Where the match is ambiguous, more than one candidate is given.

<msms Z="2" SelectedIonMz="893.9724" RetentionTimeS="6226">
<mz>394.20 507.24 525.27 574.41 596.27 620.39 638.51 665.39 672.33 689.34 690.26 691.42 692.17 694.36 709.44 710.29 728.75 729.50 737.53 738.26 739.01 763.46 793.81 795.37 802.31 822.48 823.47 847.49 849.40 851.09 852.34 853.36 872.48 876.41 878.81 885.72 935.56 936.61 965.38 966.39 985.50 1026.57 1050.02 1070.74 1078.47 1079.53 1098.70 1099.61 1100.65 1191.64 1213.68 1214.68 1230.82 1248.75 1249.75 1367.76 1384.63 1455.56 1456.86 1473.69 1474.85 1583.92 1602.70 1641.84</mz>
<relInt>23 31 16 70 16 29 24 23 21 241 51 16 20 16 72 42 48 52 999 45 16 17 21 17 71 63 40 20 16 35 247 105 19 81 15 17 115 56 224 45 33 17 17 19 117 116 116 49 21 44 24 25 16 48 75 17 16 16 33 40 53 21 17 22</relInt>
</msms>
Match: ALEPQGLLLYN[+0.9840]GNAQGK [near certain]
Modified residues: deamidation on N11
Matched intensity: 71%
Fragment assignments: y6 (574.41) | y7 (689.34) | y8 (852.34) | y9 (965.38) | y10 (1078.47) | y11 (1191.64) | y12 (1248.75) | y14 (1473.69) | y14++ (737.53) | b7 (709.44) | b8 (822.48) | b9 (935.56) | b10 (1098.70) | b11 (1213.68) | b15 (1583.92) | y7-NH3 (672.33) | y14-NH3 (1456.86) | b7-NH3 (692.17) | y7 13C (690.26) | b7 13C (710.29) | b8 13C (823.47) | y8 13C (853.36) | b9 13C (936.61) | y9 13C (966.39) | b10 13C (1099.61)

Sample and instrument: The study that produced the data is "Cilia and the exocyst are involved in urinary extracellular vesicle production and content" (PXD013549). The origin of the sample is Canis lupus familiaris. Digestion was done with trypsin. MS used: LTQ Orbitrap Elite. Fragments were measured at unit resolution, so match them within 0.5 m/z.